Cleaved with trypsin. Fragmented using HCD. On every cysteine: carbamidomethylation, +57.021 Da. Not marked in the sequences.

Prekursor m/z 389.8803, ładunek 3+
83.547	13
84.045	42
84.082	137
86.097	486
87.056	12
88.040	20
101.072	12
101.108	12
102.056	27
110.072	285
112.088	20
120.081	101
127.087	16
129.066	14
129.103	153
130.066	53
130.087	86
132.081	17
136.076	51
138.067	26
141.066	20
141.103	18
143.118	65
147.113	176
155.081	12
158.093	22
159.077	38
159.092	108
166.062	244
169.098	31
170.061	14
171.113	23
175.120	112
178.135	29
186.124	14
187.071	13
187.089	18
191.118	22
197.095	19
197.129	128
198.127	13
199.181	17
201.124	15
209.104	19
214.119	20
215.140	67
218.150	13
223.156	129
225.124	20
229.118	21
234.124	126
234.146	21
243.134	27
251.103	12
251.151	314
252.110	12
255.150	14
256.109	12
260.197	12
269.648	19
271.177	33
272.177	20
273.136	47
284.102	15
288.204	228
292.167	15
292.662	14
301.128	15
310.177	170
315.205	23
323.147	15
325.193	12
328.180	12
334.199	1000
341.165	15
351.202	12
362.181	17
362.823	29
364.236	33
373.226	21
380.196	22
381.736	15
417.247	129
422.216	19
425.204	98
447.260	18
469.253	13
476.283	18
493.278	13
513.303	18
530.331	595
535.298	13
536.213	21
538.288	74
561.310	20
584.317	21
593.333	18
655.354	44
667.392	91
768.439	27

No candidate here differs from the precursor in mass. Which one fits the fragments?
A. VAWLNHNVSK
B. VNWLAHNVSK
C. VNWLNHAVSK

B.

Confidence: 99%
Interpreted peaks:
  84.082 immonium K-NH3
  86.097 immonium L/I
  87.056 immonium N
  101.108 immonium K
  110.072 immonium H
  129.103 y1-H2O
  130.087 y1-NH3
  147.113 y1
  159.092 immonium W
  186.124 a2
  197.095 b2-NH3
  214.119 b2
  234.146 y2
  292.662 y5++
  315.205 y3-H2O
  323.147 int(AHN)
  328.180 y6++
  422.216 int(AHNV)
  447.260 y4
  469.253 y8-NH3++
  584.317 b5
  655.354 y6
  768.439 y7